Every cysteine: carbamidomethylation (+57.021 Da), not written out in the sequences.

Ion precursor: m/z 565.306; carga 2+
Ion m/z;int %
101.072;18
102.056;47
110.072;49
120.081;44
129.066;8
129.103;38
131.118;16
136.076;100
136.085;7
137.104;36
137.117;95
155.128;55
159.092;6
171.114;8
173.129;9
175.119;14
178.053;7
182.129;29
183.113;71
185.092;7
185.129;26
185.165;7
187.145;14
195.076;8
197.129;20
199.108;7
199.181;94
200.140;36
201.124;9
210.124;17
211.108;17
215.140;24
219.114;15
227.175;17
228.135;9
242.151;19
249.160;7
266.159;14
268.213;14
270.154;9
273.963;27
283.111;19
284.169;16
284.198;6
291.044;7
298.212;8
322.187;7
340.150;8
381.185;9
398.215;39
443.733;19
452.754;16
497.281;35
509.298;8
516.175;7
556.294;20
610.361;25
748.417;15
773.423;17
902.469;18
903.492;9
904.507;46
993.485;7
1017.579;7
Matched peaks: 101.072 = a1, 102.056 = Imm-E, 136.076 = Imm-Y, 137.117 = y1-H2O, 155.128 = y1, 200.140 = a2, 210.124 = b2-H2O, 211.108 = b2-NH3, 228.135 = b2, 266.159 = y2-H2O, 284.169 = y2, 340.150 = b3-NH3, 381.185 = y3-NH3, 398.215 = y3, 497.281 = y4, 556.294 = p-H2O++, 610.361 = y5, 773.423 = y6, 902.469 = y7
Top candidate: QVEYLVNEK(+8) (prob. 99%)
Modified residues: a heavy SILAC label on K9 | Calculated mass: 1128.5906 Da | Matched intensity: 41% | Neutral mass: 1128.597 Da

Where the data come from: Experimental condition: organism: Homo sapiens; hepatitis C virus; strain: Huh7.5; material: cell lysate streptavidin pull-down; extract: biotinylated proteins, streptavidin enrichment, in-gel trypsin digest. The peptides result from digestion with trypsin. MS/MS on Q Exactive, fragmentation by HCD.